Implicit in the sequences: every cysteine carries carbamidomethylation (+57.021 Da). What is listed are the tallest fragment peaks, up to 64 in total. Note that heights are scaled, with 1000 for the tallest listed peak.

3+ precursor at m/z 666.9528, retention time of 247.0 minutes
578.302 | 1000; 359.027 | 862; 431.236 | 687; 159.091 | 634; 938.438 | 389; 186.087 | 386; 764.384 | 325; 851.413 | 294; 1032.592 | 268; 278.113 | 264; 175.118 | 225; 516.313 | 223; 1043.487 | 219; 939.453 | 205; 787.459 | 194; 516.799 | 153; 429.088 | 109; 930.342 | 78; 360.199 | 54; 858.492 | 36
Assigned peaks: 175.118 = y1 +R; 360.199 = y3 +QG; 431.236 = y4 +A; 578.302 = y5 +F; 764.384 = y6 +W; 851.413 = y7 +S; 938.438 = y8 +S; 278.113 = b2 +YN; 186.087 = internal QG; 159.091 = W immonium
Rank 1: YNEFFNDMSSWFAQGR
Reliability: 99%
Modifications: none; Theoretical neutral mass: 1997.8366 Da; Matched intensity: 64%; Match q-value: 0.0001; Source protein: NADPH-dependent curcumin/dihydrocurcumin reductase (curA, Q88K17); Position in protein: 292-307; Residues the ladder does not order: Y1-N2, E3-M8, Q14-G15

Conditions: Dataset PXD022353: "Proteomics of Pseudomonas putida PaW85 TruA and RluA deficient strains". Origin (species): Pseudomonas putida KT2440. Recorded for this sample: strain: PaW85 (KT2440 isogenic); material: whole cells; genotype: rluA deletion; medium: M9 glucose + casamino acids; time: mid-log phase. The enzyme used for digestion was trypsin. Instrument | LTQ Orbitrap XL.